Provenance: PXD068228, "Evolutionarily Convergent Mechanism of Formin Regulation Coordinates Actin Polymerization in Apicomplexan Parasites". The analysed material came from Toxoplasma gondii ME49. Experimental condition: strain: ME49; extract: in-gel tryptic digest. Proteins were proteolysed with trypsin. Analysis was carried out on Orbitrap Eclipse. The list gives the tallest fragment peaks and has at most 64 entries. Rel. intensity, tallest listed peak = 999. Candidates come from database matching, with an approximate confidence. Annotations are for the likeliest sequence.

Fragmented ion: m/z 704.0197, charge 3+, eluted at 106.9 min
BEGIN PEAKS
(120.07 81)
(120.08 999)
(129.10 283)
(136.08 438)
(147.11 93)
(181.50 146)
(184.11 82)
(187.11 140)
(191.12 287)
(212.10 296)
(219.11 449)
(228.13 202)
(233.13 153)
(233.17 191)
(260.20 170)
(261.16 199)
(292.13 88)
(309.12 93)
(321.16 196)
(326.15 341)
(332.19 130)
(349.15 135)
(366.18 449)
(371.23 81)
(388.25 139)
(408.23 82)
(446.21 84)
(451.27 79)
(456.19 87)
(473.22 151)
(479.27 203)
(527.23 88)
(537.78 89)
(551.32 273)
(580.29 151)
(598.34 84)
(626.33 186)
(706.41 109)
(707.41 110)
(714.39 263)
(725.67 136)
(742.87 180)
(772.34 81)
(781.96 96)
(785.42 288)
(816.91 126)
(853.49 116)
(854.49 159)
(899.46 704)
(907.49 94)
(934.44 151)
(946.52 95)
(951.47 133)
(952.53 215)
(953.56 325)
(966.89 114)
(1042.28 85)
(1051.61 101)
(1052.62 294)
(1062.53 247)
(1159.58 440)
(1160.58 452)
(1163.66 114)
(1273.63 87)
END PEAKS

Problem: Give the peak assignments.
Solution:
immonium F	120.08
y7	899.46
y9 isotope	1160.58
b3	366.18
b2	219.11
y9	1159.58
immonium Y	136.08
PNN internal	326.15
PN internal	212.10
y6	785.42
a2	191.12
y1-H2O	129.10
y4	551.32
y5	714.39
y8	1062.53
b4	479.27
FL internal	261.16
FL-CO internal	233.17
b5	626.33
y12++	742.87
y2	260.20
FPNN internal	473.22
y9++	580.29
b8-NH3	934.44
y3	388.25
YNA internal	349.15
b8	951.47
AFL internal	332.19
y1	147.11
YQ internal	292.13
y10	1273.63
a5	598.34
FLF internal	408.23
PN-CO internal	184.11
y3-NH3	371.23
a4	451.27

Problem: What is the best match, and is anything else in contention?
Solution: FAFLFPNNPYNAYYQLK - 0.99

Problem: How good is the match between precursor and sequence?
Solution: Referenced to the computed m/z of 704.0193, the error is +0.6 ppm.

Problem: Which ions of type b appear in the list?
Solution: b2, b3, b4, b5 and b8.

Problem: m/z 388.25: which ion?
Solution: m/z: 388.25 | Ion: y3 | Description: the last 3 residues (QLK), charge 1+

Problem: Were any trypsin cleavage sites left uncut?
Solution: The peptide contains none.